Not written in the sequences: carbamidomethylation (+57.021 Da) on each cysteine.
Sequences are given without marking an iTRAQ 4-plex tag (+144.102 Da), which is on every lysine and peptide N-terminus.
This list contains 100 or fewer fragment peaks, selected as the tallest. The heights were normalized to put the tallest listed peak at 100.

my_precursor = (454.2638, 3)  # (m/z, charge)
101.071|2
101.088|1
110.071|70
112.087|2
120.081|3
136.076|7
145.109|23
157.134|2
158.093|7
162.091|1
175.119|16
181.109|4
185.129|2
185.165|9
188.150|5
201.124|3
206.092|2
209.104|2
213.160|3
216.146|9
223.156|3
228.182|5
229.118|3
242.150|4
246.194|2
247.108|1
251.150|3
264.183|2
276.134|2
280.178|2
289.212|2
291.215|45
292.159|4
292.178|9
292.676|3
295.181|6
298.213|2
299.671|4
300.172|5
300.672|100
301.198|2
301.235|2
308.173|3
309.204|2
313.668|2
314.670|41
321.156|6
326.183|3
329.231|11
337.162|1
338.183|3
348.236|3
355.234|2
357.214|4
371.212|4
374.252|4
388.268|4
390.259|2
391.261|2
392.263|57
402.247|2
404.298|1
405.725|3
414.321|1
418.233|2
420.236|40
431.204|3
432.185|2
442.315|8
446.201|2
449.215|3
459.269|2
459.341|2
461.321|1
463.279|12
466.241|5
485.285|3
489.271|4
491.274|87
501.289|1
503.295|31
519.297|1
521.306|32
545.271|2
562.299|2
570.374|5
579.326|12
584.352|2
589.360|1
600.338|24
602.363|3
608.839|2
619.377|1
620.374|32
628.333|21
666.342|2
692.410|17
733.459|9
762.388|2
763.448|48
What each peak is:
101.07	Q immonium
110.07	H immonium
120.08	F immonium
145.11	cleaved tag
181.11	internal AH-28
185.17	internal LV-28
201.12	internal VE-28
209.10	internal AH
213.16	internal LV
223.16	internal HL-28
229.12	internal VE
251.15	internal HL
264.18	a1
291.22	y1
292.18	b1
314.67	b4^2+
337.16	internal QAH
371.21	b5^2+
374.25	y2-18
392.26	y2
420.24	b2
463.28	a3
491.27	b3
503.30	y3-18
521.31	y3
600.34	a4
602.36	y4-18
620.37	y4
628.33	b4
733.46	y5
Proposed sequence: FQAHLVETK
Probability correct: 99%
Chemical formula: C57[13C]6H101N15[15N]2O16
Theoretical neutral mass: 1359.7754 Da
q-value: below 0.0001
Precursor neutral mass: 1359.770 Da
Residues the ladder does not order: none

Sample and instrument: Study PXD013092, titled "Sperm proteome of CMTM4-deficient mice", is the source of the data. The sample derives from Mus musculus. Sample conditions: material: sperm; itraq mix: Cmtm4 knockout and wild type. The digestion used trypsin. For these measurements the instrument was Q Exactive.